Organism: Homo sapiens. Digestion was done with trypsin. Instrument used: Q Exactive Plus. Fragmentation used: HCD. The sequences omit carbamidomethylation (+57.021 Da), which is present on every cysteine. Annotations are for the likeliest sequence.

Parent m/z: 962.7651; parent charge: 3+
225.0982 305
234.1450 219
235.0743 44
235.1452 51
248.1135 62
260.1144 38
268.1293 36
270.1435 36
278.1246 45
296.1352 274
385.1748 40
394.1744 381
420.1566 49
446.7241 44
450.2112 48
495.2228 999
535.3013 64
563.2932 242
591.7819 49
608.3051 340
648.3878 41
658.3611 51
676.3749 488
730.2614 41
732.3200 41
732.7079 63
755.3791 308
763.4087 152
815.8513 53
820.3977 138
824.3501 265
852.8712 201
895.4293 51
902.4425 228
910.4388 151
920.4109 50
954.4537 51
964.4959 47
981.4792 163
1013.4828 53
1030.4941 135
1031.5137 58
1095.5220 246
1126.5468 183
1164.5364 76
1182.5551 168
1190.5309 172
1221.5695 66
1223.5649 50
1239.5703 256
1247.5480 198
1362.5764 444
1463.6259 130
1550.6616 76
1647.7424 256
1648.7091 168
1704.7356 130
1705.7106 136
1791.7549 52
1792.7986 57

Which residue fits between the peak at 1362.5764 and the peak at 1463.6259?
Here the gap is 101.0495, a match for threonine (T) with its residue mass of 101.0477.

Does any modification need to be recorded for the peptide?
Yes: oxidation on M9 and deamidation on N17.

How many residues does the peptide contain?
Peptide length = 27 residues.

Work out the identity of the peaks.
y2 234.1450
y3 394.1744
y4 495.2228
y4^2 248.1135
y5 608.3051
y6 755.3791
y7 902.4425
y8 1030.4941
y9 1190.5309
y10 1247.5480
y11 1362.5764
y12 1463.6259
y12^2 732.3200
y13 1550.6616
y14^2 824.3501
y15 1704.7356
y15^2 852.8712
y16 1791.7549
b2 225.0982
b3 296.1352
b5 450.2112
b6 563.2932
b7 676.3749
b8 763.4087
b9 910.4388
b10 981.4792
b11 1095.5220
b12 1182.5551
b12^2 591.7819
b13 1239.5703
y8-NH3 1013.4828
y14-NH3^2 815.8513
b3-H2O 278.1246
b7-H2O 658.3611
b9-H2O^2 446.7241
b12-H2O 1164.5364
b13-H2O 1221.5695
b19-CH4SO 1792.7986
a6 535.3013
internal SM(ox) 235.0743
internal SM(ox)AN 420.1566

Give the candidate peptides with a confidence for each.
* HSAPGLLSM(ox)ANSGPSTN(deam)GCQFFITCSK (very high, 99%)